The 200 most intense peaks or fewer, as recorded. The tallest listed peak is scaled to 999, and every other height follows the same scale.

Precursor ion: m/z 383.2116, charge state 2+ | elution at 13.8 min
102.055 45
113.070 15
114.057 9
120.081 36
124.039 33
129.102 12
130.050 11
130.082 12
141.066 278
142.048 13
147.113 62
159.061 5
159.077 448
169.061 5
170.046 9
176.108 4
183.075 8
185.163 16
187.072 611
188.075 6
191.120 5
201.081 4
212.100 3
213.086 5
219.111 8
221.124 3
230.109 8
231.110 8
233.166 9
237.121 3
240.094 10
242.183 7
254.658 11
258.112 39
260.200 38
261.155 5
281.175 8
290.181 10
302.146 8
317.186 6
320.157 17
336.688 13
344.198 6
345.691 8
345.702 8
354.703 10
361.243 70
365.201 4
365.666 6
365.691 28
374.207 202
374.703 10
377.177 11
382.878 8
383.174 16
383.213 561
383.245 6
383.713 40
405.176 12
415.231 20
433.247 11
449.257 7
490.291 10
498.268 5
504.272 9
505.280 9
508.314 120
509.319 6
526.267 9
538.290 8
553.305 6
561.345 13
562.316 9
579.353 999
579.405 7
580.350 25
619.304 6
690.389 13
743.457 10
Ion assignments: 102.06 -> imm(E); 120.08 -> imm(F); 129.10 -> y1-H2O; 147.11 -> y1; 159.08 -> a2; 169.06 -> b2-H2O; 187.07 -> b2; 188.08 -> b2 M+1; 240.09 -> b3-H2O; 254.66 -> y4 2+; 258.11 -> b3; 260.20 -> y2; 281.18 -> y5-H2O 2+; 290.18 -> y5 2+; 345.69 -> y6-H2O 2+; 354.70 -> y6 2+; 361.24 -> y3; 374.21 -> prec-H2O 2+; 374.70 -> prec-NH3 2+; 383.21 -> prec 2+; 383.71 -> prec 2+ M+1; 405.18 -> b4; 433.25 -> int AFTL; 508.31 -> y4; 509.32 -> y4 M+1; 561.35 -> y5-H2O; 562.32 -> y5-NH3; 579.35 -> y5; 619.30 -> b6; 690.39 -> y6-H2O
Sequence: GEAFTLK
Conf.: 99%
Molecular formula: C35H56N8O11; Calculated monoisotopic mass: 764.4069 Da; Intensity explained: 82%; Backbone bonds with an ion: 6 of 6; Order not fixed by the main ion series: none

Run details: Taxonomy: Homo sapiens. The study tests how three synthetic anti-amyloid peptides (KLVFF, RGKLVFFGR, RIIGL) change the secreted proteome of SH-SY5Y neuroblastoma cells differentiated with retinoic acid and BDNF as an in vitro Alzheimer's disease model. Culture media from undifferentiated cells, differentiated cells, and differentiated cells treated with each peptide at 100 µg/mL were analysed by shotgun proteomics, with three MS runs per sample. Sample details: strain: SH-SY5Y; material: culture medium (secretome); treatment: none; medium: DMEM with 10% FBS; method: nanoLC ZenoTOF 7600 DDA. Proteolysis: trypsin.